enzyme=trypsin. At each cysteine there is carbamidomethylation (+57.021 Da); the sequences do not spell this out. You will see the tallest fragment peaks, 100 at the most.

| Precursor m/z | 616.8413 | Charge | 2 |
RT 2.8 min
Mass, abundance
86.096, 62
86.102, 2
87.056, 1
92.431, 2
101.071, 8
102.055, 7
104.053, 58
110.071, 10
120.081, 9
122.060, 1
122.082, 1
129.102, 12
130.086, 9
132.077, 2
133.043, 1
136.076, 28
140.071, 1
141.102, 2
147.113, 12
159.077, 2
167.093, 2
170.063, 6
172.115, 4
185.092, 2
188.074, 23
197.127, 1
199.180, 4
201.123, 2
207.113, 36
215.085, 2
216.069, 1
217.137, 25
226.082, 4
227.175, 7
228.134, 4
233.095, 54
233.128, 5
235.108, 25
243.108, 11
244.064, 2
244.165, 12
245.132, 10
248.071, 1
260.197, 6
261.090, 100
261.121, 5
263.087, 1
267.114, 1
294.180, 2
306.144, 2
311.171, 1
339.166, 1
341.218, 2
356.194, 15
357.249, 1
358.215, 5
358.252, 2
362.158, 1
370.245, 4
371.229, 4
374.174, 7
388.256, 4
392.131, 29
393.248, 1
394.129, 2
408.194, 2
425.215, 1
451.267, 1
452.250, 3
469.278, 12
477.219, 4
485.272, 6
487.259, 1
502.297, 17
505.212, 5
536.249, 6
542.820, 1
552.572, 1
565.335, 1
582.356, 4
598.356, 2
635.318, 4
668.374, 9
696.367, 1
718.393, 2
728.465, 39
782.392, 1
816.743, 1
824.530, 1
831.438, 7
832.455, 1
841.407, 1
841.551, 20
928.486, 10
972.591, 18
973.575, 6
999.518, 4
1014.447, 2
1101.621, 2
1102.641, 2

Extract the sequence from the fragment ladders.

In neutral form, the 2+ precursor at m/z 616.8413 has a mass of 1231.668 Da.

In the y series, reading runs from the C-terminus and begins at water plus a proton (19.018):
y1 147.113: +128.095 = K
y2 260.197: +113.084 = L/I
y3 388.256: +128.059 = Q
y4 502.297: +114.041 = N
y6 728.465: +226.168 = tentatively L/I + L/I
y7 841.551: +113.086 = L/I
y8 972.591: +131.040 = M
Whole peptide (MH+) minus the last y ion: 260.08 = a gap consistent with E + M

From a start of one proton (1.007), the b ions read from the N-terminal end:
b2 261.090: +260.083 = a gap consistent with E + M
b3 392.131: +131.041 = M
b4 505.212: +113.081 = L/I

These steps get as far as <gap 260.083>ML<gap 226.168>NQLK, leaving the gaps open. L is written for L/I.

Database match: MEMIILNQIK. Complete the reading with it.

260.083: ME, 260.083 by calculation
226.168: IL, 226.168 by calculation
Its calculated mass is 1231.667 Da, and the precursor gives 1231.668.

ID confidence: 99%
Marked peaks: 261.090: b2, 86.096: immonium L/I, 104.053: immonium M, 233.095: a2, 728.465: y6, 392.131: b3, 217.137: internal MI-CO, 841.551: y7, 972.591: y8, 502.297: y4, 356.194: internal LNQ, 147.113: y1, 129.102: y1-H2O, 469.278: internal ILNQ, 243.108: internal NQ, 245.132: internal MI, 130.086: y1-NH3, 101.071: immonium Q, 227.175: internal II, 374.174: internal EMI, 102.055: immonium E, 260.197: y2, 485.272: y4-NH3, 358.215: internal MII, 505.212: b4, 477.219: a4, 388.256: y3, 199.180: internal II-CO, 371.229: y3-NH3, 370.245: y3-H2O, 228.134: internal LN, 341.218: internal ILN, 598.356: y5-NH3, 824.530: y7-NH3, 87.056: immonium N, 487.259: internal EMII
Likely co-fragmented peptide: AYAPYFQVFK [z=2] - 235.108: b2, 294.180: y2, 306.144: b3, 393.248: y3, 668.374: y5, 831.438: y6, 928.486: y7, 999.518: y8